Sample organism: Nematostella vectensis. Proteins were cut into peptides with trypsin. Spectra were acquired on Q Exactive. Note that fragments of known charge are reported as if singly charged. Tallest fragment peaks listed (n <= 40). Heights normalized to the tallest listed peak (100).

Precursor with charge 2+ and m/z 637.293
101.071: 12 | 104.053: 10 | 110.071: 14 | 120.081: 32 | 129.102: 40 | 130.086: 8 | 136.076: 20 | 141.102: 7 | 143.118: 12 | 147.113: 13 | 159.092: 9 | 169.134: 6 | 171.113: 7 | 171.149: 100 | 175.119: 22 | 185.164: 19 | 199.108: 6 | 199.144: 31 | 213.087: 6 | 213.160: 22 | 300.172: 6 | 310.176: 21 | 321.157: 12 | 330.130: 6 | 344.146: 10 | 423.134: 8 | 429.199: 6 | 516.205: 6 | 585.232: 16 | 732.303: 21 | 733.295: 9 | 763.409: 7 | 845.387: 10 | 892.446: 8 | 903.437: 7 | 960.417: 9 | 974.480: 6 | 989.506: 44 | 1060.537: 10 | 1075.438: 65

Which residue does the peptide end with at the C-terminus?
K, that is, lysine.

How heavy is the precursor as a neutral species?
Mass (neutral) 1272.571 Da, computed as (m/z − 1.00728) × 2.

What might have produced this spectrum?
VVDDIFC(cam)DYK (prob. 99%)

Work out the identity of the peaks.
120.081 (imm(F)), 129.102 (y(1)-H2O), 130.086 (y(1)-NH3), 136.076 (imm(Y)), 147.113 (y(1)), 171.149 (a(2)), 199.144 (b(2)), 310.176 (y(2)), 330.130 (int. VDD), 344.146 (int. DDI), 423.134 (int. FC(cam)D), 429.199 (b(4)), 585.232 (y(4)), 732.303 (y(5)), 845.387 (y(6)), 960.417 (y(7)), 1075.438 (y(8))

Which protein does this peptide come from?
PLAC domain-containing protein (NEMVEDRAFT_v1g99266, A7RZX8), residues 279 to 288.